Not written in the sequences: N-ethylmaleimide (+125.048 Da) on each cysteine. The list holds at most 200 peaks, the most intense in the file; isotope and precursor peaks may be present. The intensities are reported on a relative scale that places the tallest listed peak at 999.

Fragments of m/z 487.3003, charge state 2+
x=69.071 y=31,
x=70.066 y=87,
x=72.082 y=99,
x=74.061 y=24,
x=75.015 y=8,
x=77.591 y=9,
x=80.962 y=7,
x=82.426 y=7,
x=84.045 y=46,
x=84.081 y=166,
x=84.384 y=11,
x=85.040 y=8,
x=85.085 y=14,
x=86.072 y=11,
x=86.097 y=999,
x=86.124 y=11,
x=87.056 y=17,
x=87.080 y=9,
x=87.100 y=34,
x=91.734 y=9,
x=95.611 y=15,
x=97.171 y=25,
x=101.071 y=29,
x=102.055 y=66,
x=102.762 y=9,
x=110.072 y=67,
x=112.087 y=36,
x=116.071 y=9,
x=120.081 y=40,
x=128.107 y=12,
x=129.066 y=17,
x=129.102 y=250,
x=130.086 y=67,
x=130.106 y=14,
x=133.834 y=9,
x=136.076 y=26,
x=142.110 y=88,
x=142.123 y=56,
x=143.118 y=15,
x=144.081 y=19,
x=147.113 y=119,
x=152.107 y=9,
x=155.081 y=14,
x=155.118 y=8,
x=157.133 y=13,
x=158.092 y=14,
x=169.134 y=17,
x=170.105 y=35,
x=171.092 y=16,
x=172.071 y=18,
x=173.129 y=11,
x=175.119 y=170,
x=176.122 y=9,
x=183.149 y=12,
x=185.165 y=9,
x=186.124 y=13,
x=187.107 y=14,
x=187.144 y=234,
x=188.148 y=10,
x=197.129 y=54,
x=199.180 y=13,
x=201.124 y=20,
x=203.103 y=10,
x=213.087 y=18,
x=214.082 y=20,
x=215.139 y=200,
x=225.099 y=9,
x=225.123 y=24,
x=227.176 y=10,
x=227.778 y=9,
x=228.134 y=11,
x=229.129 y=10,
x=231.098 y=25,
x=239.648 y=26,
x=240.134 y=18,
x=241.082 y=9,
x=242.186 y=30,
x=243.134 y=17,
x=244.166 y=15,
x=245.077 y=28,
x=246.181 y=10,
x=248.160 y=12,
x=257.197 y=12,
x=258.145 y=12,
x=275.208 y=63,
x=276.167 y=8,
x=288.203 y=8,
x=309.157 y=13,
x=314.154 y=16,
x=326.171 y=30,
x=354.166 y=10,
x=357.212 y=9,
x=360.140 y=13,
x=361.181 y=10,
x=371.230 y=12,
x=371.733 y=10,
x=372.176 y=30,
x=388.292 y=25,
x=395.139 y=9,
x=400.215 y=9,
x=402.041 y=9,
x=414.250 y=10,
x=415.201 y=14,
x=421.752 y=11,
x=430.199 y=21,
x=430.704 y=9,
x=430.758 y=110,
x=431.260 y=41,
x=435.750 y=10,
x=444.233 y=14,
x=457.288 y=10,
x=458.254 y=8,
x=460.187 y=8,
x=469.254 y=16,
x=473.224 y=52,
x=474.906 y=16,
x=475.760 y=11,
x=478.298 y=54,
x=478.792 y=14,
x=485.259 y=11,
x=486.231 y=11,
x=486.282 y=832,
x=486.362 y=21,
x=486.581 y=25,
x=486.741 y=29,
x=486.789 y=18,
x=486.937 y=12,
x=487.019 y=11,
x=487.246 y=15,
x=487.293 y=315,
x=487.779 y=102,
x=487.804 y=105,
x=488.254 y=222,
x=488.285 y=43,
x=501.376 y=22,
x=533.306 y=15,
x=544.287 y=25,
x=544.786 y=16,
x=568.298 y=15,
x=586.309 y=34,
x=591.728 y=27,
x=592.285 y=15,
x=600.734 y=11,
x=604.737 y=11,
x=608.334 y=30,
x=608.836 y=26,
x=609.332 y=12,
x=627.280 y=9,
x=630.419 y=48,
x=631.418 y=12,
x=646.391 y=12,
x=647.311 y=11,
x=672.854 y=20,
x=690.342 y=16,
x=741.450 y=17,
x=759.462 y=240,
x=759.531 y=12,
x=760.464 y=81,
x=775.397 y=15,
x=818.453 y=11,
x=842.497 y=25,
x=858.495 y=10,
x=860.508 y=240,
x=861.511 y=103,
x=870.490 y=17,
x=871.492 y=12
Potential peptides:
  ITEEIIKK (prob. 0.99)
Monoisotopic mass: 972.5855 Da
Mass error: +0.5 ppm
Intensity explained: 50%
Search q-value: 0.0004
Taxon: Drosophila melanogaster
Observed mass: 972.586 Da
Stretches of unproven order: none
Fragment ions:
  74.061 immonium T
  84.045 immonium E-H2O
  84.081 immonium K-NH3
  85.085 immonium K-NH3 isotope
  86.097 immonium L/I
  102.055 immonium E
  129.102 y1-H2O+
  130.086 y1-NH3+
  130.106 y1-H2O+ isotope
  147.113 y1+
  187.144 a2+
  188.148 a2+ isotope
  197.129 b2-H2O+
  199.180 internal II-CO
  203.103 internal TE-CO
  213.087 internal TE-H2O
  215.139 b2+
  225.123 internal EI-H2O
  227.176 internal II
  231.098 internal TE
  242.186 internal IK
  243.134 internal EI
  257.197 y2-H2O+
  275.208 y2+
  326.171 b3-H2O+
  354.166 internal EEI-H2O
  360.140 internal TEE
  371.230 y6-H2O++
  371.733 y6-H2O++ isotope
  372.176 internal EEI
  388.292 y3+
  414.250 b7++
  421.752 y7-H2O++
  430.758 y7++
  431.260 y7++ isotope
  473.224 b4+
  478.298 prec-H2O++
  478.792 prec-NH3++
  485.259 internal EEII
  501.376 y4+
  568.298 b5-H2O+
  586.309 b5+
  630.419 y5+
  631.418 y5+ isotope
  741.450 y6-H2O+
  759.462 y6+
  760.464 y6+ isotope
  842.497 y7-H2O+
  860.508 y7+
  861.511 y7+ isotope

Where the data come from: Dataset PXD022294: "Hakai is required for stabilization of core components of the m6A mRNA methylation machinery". organism=Drosophila melanogaster. The sample: strain: S2R+; material: cells; genotype: control knockdown (lacZ dsRNA). Proteolytic enzyme: trypsin. Fragmentation by HCD; spectra measured on Q Exactive Plus.